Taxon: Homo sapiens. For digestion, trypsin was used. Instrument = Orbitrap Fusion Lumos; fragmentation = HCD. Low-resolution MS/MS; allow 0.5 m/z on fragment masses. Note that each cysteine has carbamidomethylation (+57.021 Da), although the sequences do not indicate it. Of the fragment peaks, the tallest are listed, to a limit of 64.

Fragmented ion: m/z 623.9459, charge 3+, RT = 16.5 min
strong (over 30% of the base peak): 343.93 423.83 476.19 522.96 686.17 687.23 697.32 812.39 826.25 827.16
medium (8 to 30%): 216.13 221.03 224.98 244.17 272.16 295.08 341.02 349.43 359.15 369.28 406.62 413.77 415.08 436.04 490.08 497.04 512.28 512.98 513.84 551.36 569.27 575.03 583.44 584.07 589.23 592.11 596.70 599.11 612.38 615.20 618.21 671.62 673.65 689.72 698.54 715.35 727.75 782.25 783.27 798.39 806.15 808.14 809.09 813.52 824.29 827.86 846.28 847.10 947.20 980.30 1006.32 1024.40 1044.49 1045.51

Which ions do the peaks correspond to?
272.16: y2+
476.19: y4+
589.23: y5+
295.08: y5++
686.17: y6+
343.93: y6++
846.28: y7+
423.83: y7++
1044.49: y9+
522.96: y9++
224.98: b2+
697.32: b6+
826.25: b7+
413.77: b7++
1024.40: b9+
1006.32: b9-H2O+
618.21: p-H2O+++
687.23: y6+ isotope
827.16: b7+ isotope

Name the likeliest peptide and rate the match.
HSQTDQEPTCPLGM(ox)PR [high]

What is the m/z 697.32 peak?
The signal at m/z 697.32 corresponds to b6+, namely the first 6 residues (HSQTDQ), charge 1+.

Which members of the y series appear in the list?
y2, y4, y5, y6, y7 and y9.